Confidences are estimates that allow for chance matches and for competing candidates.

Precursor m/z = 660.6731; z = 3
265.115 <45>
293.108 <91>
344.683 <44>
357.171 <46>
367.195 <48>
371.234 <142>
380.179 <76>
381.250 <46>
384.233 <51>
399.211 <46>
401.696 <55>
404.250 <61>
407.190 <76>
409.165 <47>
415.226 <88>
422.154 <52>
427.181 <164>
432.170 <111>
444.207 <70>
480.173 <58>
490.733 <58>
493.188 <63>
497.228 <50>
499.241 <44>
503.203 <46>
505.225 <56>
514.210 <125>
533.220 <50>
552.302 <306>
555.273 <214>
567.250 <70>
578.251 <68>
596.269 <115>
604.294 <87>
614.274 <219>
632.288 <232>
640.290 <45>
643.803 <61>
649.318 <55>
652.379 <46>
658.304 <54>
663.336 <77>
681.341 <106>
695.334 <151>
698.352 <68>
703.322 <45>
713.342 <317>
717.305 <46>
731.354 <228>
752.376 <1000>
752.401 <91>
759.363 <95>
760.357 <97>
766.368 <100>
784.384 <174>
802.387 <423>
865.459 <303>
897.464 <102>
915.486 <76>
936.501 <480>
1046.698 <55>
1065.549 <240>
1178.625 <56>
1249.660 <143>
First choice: STQDTVVALEALAEYELK
Confidence: 99%
Modifications: none
Chemical formula: C87H142N20O32
Intensity explained: 64%
Bond coverage: 11 of 17
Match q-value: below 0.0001
From protein: Complement C4B (Chido/Rodgers blood group) (c4b, A0A8D0CMF4)
Location: 1275-1292
Stretches of unproven order: S1-D4, Y15-K18
Fragment matches:
* 371.234 = y3-H2O
* 422.154 = int. EYE
* 432.170 = b4
* 444.207 = int. QDTV
* 493.188 = int. AEYE
* 505.225 = a5
* 533.220 = b5
* 552.302 = y4
* 604.294 = a6
* 614.274 = b6-H2O
* 632.288 = b6
* 663.336 = y5-H2O
* 681.341 = y5
* 713.342 = b7-H2O
* 731.354 = b7
* 752.376 = y6
* 784.384 = b8-H2O
* 802.387 = b8
* 865.459 = y7
* 897.464 = b9-H2O
* 915.486 = b9
* 936.501 = y8
* 1065.549 = y9
* 1178.625 = y10
* 1249.660 = y11

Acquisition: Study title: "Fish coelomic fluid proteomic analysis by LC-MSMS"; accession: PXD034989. The sample was digested using trypsin. The peptides were measured on timsTOF Pro.